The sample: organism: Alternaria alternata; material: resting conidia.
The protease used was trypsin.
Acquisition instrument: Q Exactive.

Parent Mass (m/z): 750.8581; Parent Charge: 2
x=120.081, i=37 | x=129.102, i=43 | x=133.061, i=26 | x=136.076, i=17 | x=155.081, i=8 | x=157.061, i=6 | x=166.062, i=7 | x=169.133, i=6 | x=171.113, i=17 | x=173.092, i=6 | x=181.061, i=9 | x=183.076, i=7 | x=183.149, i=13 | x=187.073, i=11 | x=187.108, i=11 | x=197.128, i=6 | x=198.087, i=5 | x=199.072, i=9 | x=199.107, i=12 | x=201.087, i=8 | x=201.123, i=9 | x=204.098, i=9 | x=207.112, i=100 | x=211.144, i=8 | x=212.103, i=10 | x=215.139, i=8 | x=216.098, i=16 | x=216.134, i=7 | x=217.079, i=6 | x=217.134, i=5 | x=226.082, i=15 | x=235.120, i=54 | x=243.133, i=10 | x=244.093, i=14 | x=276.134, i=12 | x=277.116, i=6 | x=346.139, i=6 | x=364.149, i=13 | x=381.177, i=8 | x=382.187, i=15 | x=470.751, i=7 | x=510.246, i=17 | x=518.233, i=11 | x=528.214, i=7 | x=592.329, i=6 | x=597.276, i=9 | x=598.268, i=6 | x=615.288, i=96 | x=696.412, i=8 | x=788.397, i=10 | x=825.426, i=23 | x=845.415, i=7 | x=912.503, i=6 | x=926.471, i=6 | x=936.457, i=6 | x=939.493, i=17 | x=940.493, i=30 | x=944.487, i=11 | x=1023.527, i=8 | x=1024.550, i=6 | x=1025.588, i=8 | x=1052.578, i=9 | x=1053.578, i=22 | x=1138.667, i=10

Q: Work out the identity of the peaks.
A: 120.081 -> imm F, 207.112 -> a2+, 216.098 -> y2-H2O+, 217.079 -> y2-NH3+, 346.139 -> b3-H2O+, 364.149 -> b3+, 381.177 -> y3+, 382.187 -> internal PHF, 510.246 -> internal PHFQ, 518.233 -> y4+, 597.276 -> y5-H2O+, 598.268 -> y5-NH3+, 615.288 -> y5+, 825.426 -> y7+, 926.471 -> y8+, 1023.527 -> y9+

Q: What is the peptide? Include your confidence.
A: SFENPTPIPHFQS (confidence 99%)

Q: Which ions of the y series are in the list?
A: y3, y4, y5, y7, y8 and y9.

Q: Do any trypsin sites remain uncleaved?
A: Zero.

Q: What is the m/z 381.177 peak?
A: m/z 381.177 represents y3+, namely the last 3 residues (FQS), charge 1+.

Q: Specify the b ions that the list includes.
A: b3.